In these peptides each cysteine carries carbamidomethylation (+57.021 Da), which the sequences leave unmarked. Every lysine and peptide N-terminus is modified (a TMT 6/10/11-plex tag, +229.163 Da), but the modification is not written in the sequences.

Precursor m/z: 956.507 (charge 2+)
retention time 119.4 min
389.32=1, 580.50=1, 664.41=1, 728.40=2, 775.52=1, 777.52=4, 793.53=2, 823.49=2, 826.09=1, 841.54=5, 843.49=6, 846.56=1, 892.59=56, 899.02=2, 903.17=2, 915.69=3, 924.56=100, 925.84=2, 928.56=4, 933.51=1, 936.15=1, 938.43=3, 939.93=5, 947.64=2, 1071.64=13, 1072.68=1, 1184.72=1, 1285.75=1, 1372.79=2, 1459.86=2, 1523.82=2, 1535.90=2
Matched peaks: y3 389.32, y10 1071.64, y14 1535.90, b4 728.40, b5 841.54, b6 938.43, b12 1523.82, b5-H2O 823.49, p-H2O^2+ 947.64, y10 iso1 1072.68
First choice: M(+15.99)YSTIPQASALDLTR
Match probability: 0.90
Alternatives: none in contention
Modifications: oxidation on M1
Share of listed intensity explained: 14%
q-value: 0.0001
Species: Homo sapiens
Precursor neutral mass: 1910.999 Da
Order not shown by the fragments: Y2-T4, Q7-D12, L13-R15

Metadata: Organism: Homo sapiens. Sample details: run type: fraction series; strain: Jurkat; material: cells; health: T-cell acute lymphoblastic leukemia cell line; time: 4 hours; tmt channels: vehicle (DMSO) x3, ALV1 1 µM, ALV2 1 µM; fraction: 14. Protein digestion was performed with trypsin. Fragmentation: CID; instrument: Orbitrap Fusion Lumos. Low-resolution MS/MS; allow 0.5 m/z on fragment masses.